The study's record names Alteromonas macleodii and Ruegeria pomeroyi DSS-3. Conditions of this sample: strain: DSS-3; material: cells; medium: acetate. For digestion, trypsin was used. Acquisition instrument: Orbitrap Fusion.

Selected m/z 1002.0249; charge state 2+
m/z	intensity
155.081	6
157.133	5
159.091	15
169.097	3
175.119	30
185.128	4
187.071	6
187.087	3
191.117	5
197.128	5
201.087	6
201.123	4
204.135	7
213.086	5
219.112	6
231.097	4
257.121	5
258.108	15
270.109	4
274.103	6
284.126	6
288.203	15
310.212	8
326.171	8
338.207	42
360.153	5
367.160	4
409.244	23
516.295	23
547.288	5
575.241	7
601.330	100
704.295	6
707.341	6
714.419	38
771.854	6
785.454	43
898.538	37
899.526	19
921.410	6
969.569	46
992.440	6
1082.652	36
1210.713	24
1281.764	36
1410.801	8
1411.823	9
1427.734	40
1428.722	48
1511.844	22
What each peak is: y1 +R = 175.119; y2 +L = 288.203; y5 +PSE = 601.330; y6 +L = 714.419; y7 +A = 785.454; y8 +L = 898.538; y9 +A = 969.569; y10 +L = 1082.652; y11 +Q = 1210.713; y12 +A = 1281.764; y13 +E = 1410.801; y14 +T = 1511.844; b2 +FA = 219.112; b9 = 921.410; b6-H2O = 575.241; b7-H2O = 704.295; a2 = 191.117; internal-LA-CO = 157.133; internal-LA = 185.128; internal-GE = 187.071; internal-EA = 201.087; internal-ET-H2O = 213.086; internal-ET = 231.097; internal-SGE = 274.103
Best match: FASGETEAQLALALPSELR (0.99)
Formula: C88H143N23O30
Calculated mass: 2002.0371 Da
Share of listed intensity explained: 61%
Order not fixed by the main ion series: F1-A2, S3-E5, P15-E17